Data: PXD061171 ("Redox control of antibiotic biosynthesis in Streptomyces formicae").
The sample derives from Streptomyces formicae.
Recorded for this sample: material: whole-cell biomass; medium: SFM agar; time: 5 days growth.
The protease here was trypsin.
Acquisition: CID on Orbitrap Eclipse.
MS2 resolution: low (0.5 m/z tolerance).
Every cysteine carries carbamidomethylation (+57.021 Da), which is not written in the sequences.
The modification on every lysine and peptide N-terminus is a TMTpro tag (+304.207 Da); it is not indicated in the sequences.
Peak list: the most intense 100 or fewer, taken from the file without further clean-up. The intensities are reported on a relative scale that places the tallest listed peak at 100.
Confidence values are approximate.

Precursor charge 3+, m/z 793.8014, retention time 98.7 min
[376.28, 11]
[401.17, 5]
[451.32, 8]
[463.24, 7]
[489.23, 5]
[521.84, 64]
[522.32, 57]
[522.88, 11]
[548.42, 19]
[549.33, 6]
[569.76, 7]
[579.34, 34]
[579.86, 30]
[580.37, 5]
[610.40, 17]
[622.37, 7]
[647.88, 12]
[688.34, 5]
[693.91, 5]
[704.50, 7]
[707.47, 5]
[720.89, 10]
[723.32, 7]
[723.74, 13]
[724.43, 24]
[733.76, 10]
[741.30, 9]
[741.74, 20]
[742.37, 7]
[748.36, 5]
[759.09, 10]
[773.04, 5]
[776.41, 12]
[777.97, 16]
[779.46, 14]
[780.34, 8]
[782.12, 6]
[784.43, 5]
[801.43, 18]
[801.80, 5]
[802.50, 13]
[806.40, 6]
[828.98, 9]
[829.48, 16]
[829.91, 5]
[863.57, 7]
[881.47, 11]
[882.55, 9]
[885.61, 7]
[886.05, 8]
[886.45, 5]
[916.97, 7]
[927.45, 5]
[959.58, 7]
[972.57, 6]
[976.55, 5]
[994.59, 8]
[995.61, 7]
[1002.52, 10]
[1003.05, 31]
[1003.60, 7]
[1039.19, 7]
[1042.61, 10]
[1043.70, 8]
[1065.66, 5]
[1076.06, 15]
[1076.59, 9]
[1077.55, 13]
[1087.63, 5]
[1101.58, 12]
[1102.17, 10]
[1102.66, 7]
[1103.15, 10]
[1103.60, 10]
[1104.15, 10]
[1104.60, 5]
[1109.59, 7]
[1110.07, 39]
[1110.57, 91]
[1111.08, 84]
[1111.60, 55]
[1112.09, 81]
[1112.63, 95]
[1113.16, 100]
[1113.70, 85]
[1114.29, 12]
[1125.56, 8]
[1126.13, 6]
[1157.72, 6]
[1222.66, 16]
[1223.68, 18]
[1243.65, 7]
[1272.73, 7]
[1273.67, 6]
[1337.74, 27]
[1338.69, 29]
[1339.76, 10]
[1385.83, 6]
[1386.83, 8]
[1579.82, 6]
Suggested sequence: ASFIGTILDDAGLPRPK
Estimated confidence: almost certain
Monoisotopic mass: 2378.3819 Da
Precursor mass error: +0.2 ppm
Matched intensity: 24%
Bond coverage: 14 of 16
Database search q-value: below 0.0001
Protein match: Iron(III) dicitrate transport system, periplasmic iron-binding protein FecB (KY5_2361c, A0A291Q6N9)
Species: Streptomyces formicae
Precursor neutral mass: 2378.382 Da
Stretches of unproven order: G5-T6, A11-G12
Peak annotations: b(1) at 376.28 | y(1) at 451.32 | b(2) at 463.24 | y(7)++ at 521.84 | y(2) at 548.42 | y(2) isotope at 549.33 | y(8)++ at 579.34 | b(3) at 610.40 | y(3) at 704.50 | b(4) at 723.32 | b(12)-H2O++ at 724.43 | b(12)++ at 733.76 | y(4) at 801.43 | y(13)++ at 828.98 | b(6)-H2O at 863.57 | b(6) at 881.47 | y(14)++ at 885.61 | b(7)-H2O at 976.55 | b(7) at 994.59 | y(16)++ at 1003.05 | y(7) at 1042.61 | y(7) isotope at 1043.70 | y(8) at 1157.72 | b(9) at 1222.66 | y(9) at 1272.73 | y(9) isotope at 1273.67 | b(10) at 1337.74 | y(10) at 1385.83